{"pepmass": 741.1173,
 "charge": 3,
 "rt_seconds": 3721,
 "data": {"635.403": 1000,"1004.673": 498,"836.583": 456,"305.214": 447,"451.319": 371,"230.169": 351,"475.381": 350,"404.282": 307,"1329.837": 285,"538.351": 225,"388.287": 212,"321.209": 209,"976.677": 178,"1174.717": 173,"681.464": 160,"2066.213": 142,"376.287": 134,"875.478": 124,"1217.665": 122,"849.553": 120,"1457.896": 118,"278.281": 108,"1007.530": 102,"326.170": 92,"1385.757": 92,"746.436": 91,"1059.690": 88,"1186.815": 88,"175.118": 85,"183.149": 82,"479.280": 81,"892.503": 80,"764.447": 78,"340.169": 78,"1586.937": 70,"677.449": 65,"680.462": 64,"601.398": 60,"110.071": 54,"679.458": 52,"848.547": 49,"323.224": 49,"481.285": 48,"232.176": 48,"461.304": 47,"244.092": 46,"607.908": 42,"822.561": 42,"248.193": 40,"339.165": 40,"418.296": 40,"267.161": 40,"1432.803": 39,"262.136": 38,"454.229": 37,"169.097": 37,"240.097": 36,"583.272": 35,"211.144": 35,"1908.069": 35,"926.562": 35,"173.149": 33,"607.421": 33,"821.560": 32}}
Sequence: (+304.21)-VK(+304.21)PAPIDQEPSK(+304.21)
Conf.: 99%
Competing matches: -
Calculated mass: 2220.3300 Da; Intensity explained: 62%; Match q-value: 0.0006; Protein: Serine--tRNA ligase, cytoplasmic (Sars1, P26638); Position in protein: 471-482; Neutral mass: 2220.330 Da; Residues the ladder does not order: P3-A4, P5-I6
Ions assigned: int(PA) (169.097), int(PI-CO) (183.149), int(PI) (211.144), int(DQ) (244.092), intact tag (305.214), int(PID) (326.170), a1 (376.287), b1 (404.282), y1 (451.319), int(PIDQ) (454.229), y2 (538.351), int(PIDQE) (583.272), int(K(+304.21)PA) (601.398), b6++ (607.908), y3 (635.403), y4-H2O (746.436), y4 (764.447), b2 (836.583), y5-NH3 (875.478), y5 (892.503), a4 (976.677), b4 (1004.673), y6 (1007.530), y8 (1217.665), b7 (1329.837), y10 (1385.757), b8 (1457.896), b9 (1586.937)

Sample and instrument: The specimen is from Mus musculus. Sample conditions: material: chondrocytes; extract: total protein (unenriched); fraction: 11. Peptides were generated by digestion with trypsin. Data acquired on Orbitrap Fusion Lumos.